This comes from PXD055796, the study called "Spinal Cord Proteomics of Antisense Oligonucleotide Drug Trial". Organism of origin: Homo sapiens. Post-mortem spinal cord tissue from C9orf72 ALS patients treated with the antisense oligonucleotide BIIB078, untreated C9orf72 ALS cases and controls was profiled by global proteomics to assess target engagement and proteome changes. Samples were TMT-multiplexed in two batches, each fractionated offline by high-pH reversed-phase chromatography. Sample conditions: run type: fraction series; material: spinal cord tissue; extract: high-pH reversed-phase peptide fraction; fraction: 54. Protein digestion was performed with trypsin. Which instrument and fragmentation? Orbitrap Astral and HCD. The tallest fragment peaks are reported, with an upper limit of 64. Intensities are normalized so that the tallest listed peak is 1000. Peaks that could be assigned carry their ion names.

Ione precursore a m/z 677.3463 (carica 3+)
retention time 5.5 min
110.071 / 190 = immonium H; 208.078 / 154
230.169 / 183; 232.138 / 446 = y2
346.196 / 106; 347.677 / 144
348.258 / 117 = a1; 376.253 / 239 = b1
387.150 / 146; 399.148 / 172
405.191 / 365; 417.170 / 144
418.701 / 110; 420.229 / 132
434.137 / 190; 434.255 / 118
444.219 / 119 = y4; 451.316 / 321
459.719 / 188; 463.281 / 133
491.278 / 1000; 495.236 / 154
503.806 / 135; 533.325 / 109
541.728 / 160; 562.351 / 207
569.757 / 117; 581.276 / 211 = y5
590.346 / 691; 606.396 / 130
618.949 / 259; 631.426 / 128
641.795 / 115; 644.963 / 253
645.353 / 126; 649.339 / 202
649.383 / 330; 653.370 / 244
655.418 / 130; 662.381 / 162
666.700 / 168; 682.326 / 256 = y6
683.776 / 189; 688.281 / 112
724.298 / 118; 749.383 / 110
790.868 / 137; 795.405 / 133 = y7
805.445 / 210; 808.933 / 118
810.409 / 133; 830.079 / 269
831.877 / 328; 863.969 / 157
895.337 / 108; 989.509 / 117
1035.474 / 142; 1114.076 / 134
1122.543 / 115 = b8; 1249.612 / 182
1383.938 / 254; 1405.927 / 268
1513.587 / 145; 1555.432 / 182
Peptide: (tmtpro)-ATC(cam)GDVDVLITHPDGR 90%
Formula: C79[13C]7H141N23[15N]2O29S; Calculated mass: 2029.0223 Da; Precursor error: -2.6 ppm; Bonds covered: 7 of 15; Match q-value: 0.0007; Protein match: DNA polymerase lambda (POLL, Q9UGP5); Protein positions: 423-438; Taxon: Homo sapiens; Stretches of unproven order: T2-V8, P13-D14, G15-R16